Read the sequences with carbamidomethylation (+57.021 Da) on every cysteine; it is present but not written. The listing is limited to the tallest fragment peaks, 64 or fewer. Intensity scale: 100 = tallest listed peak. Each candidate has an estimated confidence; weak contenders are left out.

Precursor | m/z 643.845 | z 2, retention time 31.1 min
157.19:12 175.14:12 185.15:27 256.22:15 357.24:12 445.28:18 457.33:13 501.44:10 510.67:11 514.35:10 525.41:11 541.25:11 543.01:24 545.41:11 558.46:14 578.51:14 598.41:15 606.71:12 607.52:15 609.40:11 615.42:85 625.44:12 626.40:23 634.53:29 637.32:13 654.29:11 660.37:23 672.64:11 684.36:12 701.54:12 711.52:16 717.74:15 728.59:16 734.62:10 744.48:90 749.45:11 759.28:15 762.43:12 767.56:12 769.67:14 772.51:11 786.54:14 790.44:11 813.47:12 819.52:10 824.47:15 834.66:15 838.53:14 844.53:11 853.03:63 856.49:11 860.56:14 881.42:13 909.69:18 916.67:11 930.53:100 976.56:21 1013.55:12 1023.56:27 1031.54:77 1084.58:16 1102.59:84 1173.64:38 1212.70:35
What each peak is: 157.19 a2 or y1-H2O, 175.14 y1, 185.15 b2, 256.22 b3, 357.24 b4, 445.28 y4, 525.41 b5-H2O, 558.46 y5, 598.41 y6-NH3, 615.42 y6, 654.29 b6-H2O, 744.48 y7, 824.47 b8-H2O, 930.53 y8, 1013.55 y9-H2O or a10, 1023.56 b10-H2O, 1031.54 y9, 1084.58 y10-H2O or a11, 1102.59 y10, 1173.64 y11
Rank 1: IAATWEGIQAAR
P(correct): 0.99
Elemental formula: C57H91N17O17
Calculated monoisotopic mass: 1285.6779 Da
Intensity explained: 50%
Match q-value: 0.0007
Residues whose order the peaks leave open: Q9-A11

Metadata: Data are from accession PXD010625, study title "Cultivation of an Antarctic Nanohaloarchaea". Cell pellet bead-beaten in RIPA buffer; proteins separated on 3-8% Tris-acetate gel, silver-stained, sliced by size range, reduced, alkylated, trypsin-digested in gel; nanoLC-MS/MS on Orbitrap Fusion Lumos. Sample details: run type: fraction series; organism: Candidatus Nanohaloarchaeum antarcticus with Halorubrum lacusprofundi (enrichment co-culture); material: cells (whole cell protein extract); extract: SDS-PAGE gel slice, in-gel trypsin digest; fraction: gel slice below 52 kDa. The proteins had been digested by trypsin. Mass spectrometer: Orbitrap Fusion Lumos. Fragment m/z values are accurate only to about 0.5.